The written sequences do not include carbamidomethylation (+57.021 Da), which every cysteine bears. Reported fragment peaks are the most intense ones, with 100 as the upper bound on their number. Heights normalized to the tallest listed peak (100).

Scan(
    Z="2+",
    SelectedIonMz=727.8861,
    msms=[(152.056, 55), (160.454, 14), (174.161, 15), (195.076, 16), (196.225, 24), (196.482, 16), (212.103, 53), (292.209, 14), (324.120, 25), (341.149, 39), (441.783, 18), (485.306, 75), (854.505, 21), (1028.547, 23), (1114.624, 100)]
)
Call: NPEPYGAGALPLQK, fairly confident
Modified residues: none; Chemical formula: C66H103N17O20; Calculated monoisotopic mass: 1453.7565 Da; Bond coverage: 4 of 13; Protein: SGF29 C-terminal domain-containing protein (CELE_T22B7.4, Q23039); Location: 135-148; Residues whose order the peaks leave open: N1-P2, P4-Y5, G6-L10, P11-K14
Peak assignments: b2-NH3 195.076, b2 212.103, b3-NH3 324.120, b3 341.149, y4 485.306, y9 854.505, y11 1114.624

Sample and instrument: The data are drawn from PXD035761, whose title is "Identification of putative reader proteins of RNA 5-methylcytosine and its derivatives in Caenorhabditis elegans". Taxon: Caenorhabditis elegans. Experimental condition: material: whole worm lysate, RNA bait pulldown; time: gravid adult; medium: NGM plates with E. coli HB101. Digestion was done with trypsin. MS used: Q Exactive. The peak lists were processed by MaxQuant, which moves fragments of known charge to their 1+ m/z.